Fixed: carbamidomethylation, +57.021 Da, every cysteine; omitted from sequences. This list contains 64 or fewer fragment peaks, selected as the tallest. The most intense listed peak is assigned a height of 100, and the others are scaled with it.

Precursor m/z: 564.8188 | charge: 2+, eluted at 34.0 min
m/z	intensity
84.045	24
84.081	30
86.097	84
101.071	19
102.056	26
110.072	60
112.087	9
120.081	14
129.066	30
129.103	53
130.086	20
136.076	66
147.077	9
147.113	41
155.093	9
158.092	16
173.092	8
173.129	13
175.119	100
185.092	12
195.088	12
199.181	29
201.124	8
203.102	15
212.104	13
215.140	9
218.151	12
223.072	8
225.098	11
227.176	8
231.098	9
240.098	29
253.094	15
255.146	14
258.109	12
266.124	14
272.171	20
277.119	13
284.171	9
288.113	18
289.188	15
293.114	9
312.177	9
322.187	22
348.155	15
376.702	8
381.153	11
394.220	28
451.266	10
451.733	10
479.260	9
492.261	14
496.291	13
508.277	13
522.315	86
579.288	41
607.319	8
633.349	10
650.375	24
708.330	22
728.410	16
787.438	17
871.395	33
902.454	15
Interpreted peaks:
175.119,y1
312.177,y2
522.315,y4
650.375,y5
787.438,y6
394.220,y6^2+
902.454,y7
451.733,y7^2+
508.277,y8^2+
227.176,b2
479.260,b4
607.319,b5
158.092,y1-NH3
633.349,y5-NH3
199.181,a2
451.266,a4
381.153,int DHQ
84.045,immonium Q-NH3
86.097,immonium L/I
101.071,immonium Q
110.072,immonium H
112.087,immonium R-NH3
Call: LLDHQPLHR, 99%
Formula: C50H81N17O13; Calculated mass: 1127.6200 Da; Bond coverage: 7 of 8; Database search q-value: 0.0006; Protein match: Kinesin-like protein (zen-4, Q8MQ03); Position in protein: 688-696

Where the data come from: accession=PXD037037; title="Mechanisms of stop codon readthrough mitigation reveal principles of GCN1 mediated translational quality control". Species in the dataset: Caenorhabditis elegans and Homo sapiens. Protease for the digest: trypsin. Instrument used: Q Exactive HF. Fragmentation used: HCD.